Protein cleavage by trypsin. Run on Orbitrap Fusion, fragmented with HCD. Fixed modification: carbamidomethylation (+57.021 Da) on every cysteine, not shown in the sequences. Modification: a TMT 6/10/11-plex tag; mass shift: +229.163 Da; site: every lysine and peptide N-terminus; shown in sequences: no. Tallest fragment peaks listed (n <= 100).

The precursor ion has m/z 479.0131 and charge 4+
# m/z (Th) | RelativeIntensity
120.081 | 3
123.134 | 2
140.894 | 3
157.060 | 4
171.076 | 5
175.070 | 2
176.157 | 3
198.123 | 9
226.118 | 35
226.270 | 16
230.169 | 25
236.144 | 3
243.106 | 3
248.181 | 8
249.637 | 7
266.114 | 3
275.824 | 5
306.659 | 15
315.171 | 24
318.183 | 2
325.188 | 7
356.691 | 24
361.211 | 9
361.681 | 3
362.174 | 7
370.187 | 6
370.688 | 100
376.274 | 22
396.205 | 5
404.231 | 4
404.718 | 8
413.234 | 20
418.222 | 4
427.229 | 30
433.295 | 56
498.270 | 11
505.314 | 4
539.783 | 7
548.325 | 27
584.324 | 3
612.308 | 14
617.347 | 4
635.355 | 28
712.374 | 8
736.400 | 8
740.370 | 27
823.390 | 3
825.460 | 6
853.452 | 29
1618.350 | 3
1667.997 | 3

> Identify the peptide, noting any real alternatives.
MHNQIPQVTSDGK
Match probability: 0.99

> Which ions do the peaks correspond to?
370.69: b4(2+), 433.30: y2, 226.12: int(PQ), 427.23: b5(2+), 853.45: b5, 635.36: y4, 548.33: y3, 740.37: b4, 230.17: tag ion, 376.27: y1, 306.66: b3(2+), 612.31: b3, 498.27: b2, 361.21: b1, 198.12: int(PQ-28), 712.37: a4, 736.40: y5, 249.64: b2(2+), 362.17: b4-17(2+), 539.78: b7(2+), 325.19: int(PQV), 825.46: a5, 617.35: y4-18, 418.22: b5-18(2+), 361.68: b4-18(2+), 243.11: int(NQ), 584.32: a3, 318.18: y4(2+)

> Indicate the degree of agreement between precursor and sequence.
The theoretical value, m/z 479.0133, yields a relative error of -0.5 ppm.

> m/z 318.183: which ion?
That peak, m/z 318.183, is y4(2+): the last 4 residues (SDGK), charge 2+.